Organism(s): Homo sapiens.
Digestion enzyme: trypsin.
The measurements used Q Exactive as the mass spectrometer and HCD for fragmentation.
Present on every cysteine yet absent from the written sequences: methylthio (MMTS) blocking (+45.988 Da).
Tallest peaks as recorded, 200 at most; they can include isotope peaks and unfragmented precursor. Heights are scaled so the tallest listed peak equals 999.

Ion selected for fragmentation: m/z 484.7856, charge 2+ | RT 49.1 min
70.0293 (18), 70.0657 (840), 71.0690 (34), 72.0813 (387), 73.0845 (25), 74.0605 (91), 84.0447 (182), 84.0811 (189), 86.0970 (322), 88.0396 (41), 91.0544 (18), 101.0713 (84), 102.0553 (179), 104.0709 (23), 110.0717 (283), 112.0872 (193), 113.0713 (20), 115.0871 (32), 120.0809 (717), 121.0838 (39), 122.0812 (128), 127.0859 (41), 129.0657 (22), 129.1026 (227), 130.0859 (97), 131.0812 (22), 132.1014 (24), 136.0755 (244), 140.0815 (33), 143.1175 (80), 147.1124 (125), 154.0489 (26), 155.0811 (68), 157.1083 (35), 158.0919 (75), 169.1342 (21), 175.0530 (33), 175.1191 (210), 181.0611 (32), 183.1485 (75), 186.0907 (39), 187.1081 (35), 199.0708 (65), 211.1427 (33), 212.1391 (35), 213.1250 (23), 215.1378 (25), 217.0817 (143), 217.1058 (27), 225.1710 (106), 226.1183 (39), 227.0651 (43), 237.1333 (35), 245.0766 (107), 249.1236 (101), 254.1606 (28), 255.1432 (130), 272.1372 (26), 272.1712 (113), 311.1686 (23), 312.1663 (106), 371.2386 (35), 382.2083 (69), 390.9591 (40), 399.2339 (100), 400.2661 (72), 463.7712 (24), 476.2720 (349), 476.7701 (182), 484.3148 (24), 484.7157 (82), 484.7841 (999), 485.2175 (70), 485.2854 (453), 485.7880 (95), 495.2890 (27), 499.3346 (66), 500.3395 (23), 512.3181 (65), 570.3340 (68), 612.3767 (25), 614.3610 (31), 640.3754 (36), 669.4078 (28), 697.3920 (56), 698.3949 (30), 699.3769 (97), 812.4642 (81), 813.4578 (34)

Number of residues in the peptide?
Its length is 8 residues.

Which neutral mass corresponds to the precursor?
967.557 Da, where the mass equals 2 times (m/z − 1.00728).

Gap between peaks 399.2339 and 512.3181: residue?
With a residue mass of 113.0841, leucine or isoleucine (L/I) matches the gap of 113.0842.

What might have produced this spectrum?
RLELQGPR 99%

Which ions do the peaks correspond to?
484.78 -> precursor++; 70.07 -> Imm-P; 485.29 -> precursor++ isotope; 476.27 -> precursor-NH3++; 86.10 -> Imm-L/I; 175.12 -> y1; 112.09 -> Imm-R-NH3; 84.04 -> Imm-E-H2O; 476.77 -> precursor-NH3++ isotope; 102.06 -> Imm-E; 255.14 -> y2-NH3; 272.17 -> y2; 312.17 -> y3-NH3; 399.23 -> b3; 699.38 -> y6; 485.79 -> precursor++ 2nd isotope; 101.07 -> Imm-Q; 812.46 -> y7; 158.09 -> y1-NH3; 382.21 -> b3-NH3; 570.33 -> y5; 512.32 -> b4; 697.39 -> b6; 640.38 -> b5; 371.24 -> a3; 157.11 -> y1-H2O; 71.07 -> Imm-P isotope; 698.39 -> b6 isotope; 254.16 -> y2-H2O; 495.29 -> b4-NH3

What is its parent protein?
Nucleolin (NCL, P19338), residues 554 to 561.

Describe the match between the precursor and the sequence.
Taking 484.7854 as the calculated m/z, the error equals +0.3 ppm.

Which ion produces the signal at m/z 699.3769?
That peak, m/z 699.3769, is y6: the last 6 residues (ELQGPR), charge 1+.